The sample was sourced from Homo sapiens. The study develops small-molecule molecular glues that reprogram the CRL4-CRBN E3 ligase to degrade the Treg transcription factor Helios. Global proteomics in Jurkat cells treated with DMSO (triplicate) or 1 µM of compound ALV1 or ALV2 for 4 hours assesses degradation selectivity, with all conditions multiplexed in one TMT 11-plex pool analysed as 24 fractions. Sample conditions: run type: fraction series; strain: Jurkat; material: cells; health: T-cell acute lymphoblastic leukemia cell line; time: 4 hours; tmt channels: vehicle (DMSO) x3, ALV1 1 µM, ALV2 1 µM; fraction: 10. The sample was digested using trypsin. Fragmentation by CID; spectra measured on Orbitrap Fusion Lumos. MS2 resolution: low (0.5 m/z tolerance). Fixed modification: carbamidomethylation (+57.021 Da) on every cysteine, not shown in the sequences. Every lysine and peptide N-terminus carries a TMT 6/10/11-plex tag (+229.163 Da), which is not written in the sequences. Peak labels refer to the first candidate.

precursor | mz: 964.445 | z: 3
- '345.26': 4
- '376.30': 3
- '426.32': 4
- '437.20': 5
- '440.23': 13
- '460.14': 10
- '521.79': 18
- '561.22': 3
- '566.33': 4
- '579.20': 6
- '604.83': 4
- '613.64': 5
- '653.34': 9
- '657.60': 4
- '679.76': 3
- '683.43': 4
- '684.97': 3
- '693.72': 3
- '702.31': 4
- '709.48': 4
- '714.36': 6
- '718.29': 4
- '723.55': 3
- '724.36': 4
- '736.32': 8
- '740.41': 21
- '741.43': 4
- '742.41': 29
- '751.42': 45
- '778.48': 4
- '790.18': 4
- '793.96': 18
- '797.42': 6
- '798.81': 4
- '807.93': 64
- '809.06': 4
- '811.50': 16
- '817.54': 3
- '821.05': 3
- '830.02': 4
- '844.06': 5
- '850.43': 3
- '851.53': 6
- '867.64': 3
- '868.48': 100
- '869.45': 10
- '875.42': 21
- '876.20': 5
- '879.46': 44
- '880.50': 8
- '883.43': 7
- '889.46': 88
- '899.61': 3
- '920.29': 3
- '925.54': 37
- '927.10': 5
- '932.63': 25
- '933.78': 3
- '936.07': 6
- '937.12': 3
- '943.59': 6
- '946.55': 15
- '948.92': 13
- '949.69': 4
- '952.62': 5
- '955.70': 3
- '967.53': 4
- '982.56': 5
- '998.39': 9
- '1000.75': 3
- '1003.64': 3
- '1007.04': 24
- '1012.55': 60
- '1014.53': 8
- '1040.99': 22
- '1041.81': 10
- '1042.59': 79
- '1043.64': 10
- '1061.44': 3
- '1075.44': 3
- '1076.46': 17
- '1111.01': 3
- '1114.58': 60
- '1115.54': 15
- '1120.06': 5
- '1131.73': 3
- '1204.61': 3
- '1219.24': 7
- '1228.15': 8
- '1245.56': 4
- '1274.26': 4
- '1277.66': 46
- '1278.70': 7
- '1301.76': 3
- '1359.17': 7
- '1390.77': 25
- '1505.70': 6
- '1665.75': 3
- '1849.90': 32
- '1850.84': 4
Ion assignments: 437.20 y3 +VYR, 566.33 y4 +E, 653.34 y5 +S, 740.41 y6 +S, 811.50 y7 +A, 868.48 y8 +G, 967.53 y9 +V, 1114.58 y10 +F, 1390.77 y12 +LY, 1505.70 y13 +D, 1665.75 y14 +C, 1849.90 y16 +PS, 925.54 y16²⁺, 1007.04 y17²⁺ +Y, 1075.44 y18²⁺ +H, 1274.26 y21²⁺ +FSY, 345.26 b1 +D, 742.41 b4 +FSY, 879.46 b5 +H, 440.23 b5²⁺, 1042.59 b6 +Y, 521.79 b6²⁺, 751.42 b10²⁺, 807.93 b11²⁺ +L, 889.46 b12²⁺ +Y, 1012.55 b14²⁺ +FV, 1040.99 b15²⁺ +G, 1076.46 b16²⁺ +A, 1120.06 b17²⁺ +S, 1228.15 b19²⁺ +SE, 1359.17 b21²⁺ +VY, 850.43 y8-H2O, 724.36 b4-H2O, 714.36 a4, 1014.53 a6, 1277.66 y11 or b20²⁺, 741.43 y6 M+1, 869.45 y8 M+1, 1043.64 b6 M+1, 1115.54 y10 M+1, 1850.84 y16 M+1
Matches: {"DFSYHYPSCDLYFVGASSEVYR": "firm"}
Modified residues: only the fixed ones
Formula: C130[13C]4H184N29[15N]O40S
Monoisotopic mass: 2890.3111 Da
Matched intensity: 74%
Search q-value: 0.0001
Measured neutral mass: 2890.313 Da